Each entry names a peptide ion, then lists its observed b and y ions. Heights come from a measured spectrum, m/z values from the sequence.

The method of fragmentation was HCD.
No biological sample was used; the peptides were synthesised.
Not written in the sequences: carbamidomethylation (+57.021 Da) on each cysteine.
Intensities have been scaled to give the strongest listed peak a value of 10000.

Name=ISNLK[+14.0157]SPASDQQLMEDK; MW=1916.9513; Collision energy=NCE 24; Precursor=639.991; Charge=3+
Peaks
147.11   1100 "y(1)"
201.12   2900 "b(2)"
315.17   1100 "b(3)"
391.18   2500 "y(3)"
413.25   1200 "b(8)++"
428.25   700 "b(4)"
446.22   600 "y(7)++"
503.73   1200 "y(8)++"
514.27   2900 "b(10)++"
522.22   5498 "y(4)"
547.25   2000 "y(9)++"
578.30   3401 "b(11)++"
631.29   6899 "y(11)++"
635.31   8198 "y(5)"
642.33   5200 "b(12)++"
657.39   900 "b(6)"
698.88   2700 "b(13)++"
763.37   5098 "y(6)"
802.40   900 "y(14)++"
825.48   4500 "b(8)"
828.92   800 "b(15)++"
859.42   10000 "y(15)++"
891.42   1200 "y(7)"
902.94   9702 "y(16)++"
912.51   1100 "b(9)"
1006.45   2200 "y(8)"
1027.54   2800 "b(10)"
1093.48   1100 "y(9)"

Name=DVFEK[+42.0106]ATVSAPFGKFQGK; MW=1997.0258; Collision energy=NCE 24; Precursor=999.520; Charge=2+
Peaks
204.13   1300 "y(2)"
332.19   600 "y(3)"
479.26   2100 "y(4)"
491.21   600 "b(4)"
661.32   2800 "b(5)"
664.38   700 "y(6)"
732.36   3000 "b(6)"
754.42   2700 "y(14)++"
818.94   1400 "y(15)++"
833.40   2400 "b(7)"
892.47   4199 "y(16)++"
908.50   6699 "y(8)"
932.47   1700 "b(8)"
942.01   800 "y(17)++"
979.54   3701 "y(9)"
1019.50   700 "b(9)"
1066.57   10000 "y(10)"
1165.64   3701 "y(11)"
1266.68   5200 "y(12)"
1337.72   5098 "y(13)"
1507.83   1500 "y(14)"

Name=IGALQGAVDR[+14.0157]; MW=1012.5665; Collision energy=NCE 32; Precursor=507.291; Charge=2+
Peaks
171.11   3501 "b(2)"
189.13   2400 "y(1)"
242.15   7998 "b(3)"
304.16   700 "y(2)"
330.18   500 "y(6)++"
355.23   900 "b(4)"
386.72   400 "y(7)++"
403.23   900 "y(3)"
474.27   900 "y(4)"
483.29   200 "b(5)"
531.29   10000 "y(5)"
659.35   6899 "y(6)"
772.43   2300 "y(7)"
843.47   1000 "y(8)"
900.49   3899 "y(9)"

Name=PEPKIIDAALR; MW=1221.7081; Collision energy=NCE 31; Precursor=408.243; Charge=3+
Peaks
175.12   2500 "y(1)"
226.63   200 "b(4)++"
227.10   3999 "b(2)"
283.17   900 "b(5)++"
288.20   1000 "y(2)"
324.16   100 "b(3)"
329.70   100 "y(6)++"
339.71   500 "b(6)++"
359.24   2300 "y(3)"
397.23   300 "b(7)++"
430.28   7002 "y(4)"
450.29   2200 "y(8)++"
452.25   700 "b(4)"
498.81   3501 "y(9)++"
545.30   10000 "y(5)"
565.33   1200 "b(5)"
658.39   5601 "y(6)"
678.42   200 "b(6)"
771.47   4500 "y(7)"
899.57   700 "y(8)"